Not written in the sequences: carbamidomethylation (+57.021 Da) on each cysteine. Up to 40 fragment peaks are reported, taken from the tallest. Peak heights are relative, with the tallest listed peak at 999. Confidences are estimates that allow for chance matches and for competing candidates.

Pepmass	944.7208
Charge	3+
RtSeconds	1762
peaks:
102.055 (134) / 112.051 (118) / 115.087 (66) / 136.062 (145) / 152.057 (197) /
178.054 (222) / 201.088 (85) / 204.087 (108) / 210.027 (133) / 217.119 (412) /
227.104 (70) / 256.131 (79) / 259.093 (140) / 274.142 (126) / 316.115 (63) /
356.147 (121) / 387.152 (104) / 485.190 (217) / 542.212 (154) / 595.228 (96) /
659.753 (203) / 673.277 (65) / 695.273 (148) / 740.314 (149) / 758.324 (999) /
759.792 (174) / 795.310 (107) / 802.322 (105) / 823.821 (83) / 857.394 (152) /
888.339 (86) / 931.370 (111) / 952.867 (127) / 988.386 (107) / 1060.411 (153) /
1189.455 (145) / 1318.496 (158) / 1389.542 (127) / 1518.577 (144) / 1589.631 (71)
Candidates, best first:
1) REEEEEEEEEAEAGEEAVPEEEGPT 0.99
Modifications: none
Chemical formula: C113H170N28O57
Error: +5.0 ppm
Cleavages seen: 16 of 24
Source protein: Chromogranin-A (CHGA, P10645)
Residues: 227-251
Species: Homo sapiens
Termini: one end was not made by the enzyme
Order taken from the database: R1-E5, P19-E22, P24-T25
Peak labels:
102.06	y1-H2O
201.09	internal EA
217.12	y2
227.10	internal PE
256.13	y3-H2O
259.09	internal EE
274.14	y3
316.12	internal GEE
356.15	internal PEE
387.15	internal EAGE
485.19	internal PEEE
542.21	internal PEEEG
595.23	b9 2+
659.75	b10 2+
673.28	b5
695.27	b11 2+
740.31	y7-H2O
758.32	y7
759.79	b12 2+
795.31	b13 2+
802.32	b6
823.82	b14 2+
857.39	y8
888.34	b15 2+
931.37	b7
952.87	b16 2+
988.39	b17 2+
1060.41	b8
1189.46	b9
1318.50	b10
1389.54	b11
1518.58	b12
1589.63	b13

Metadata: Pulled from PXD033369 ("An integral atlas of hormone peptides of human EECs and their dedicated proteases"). Source organism: Homo sapiens. Sample conditions: genotype: PCSK1 knockout. The peptides come from proteins digested with trypsin. Instrument: Orbitrap Exploris 480.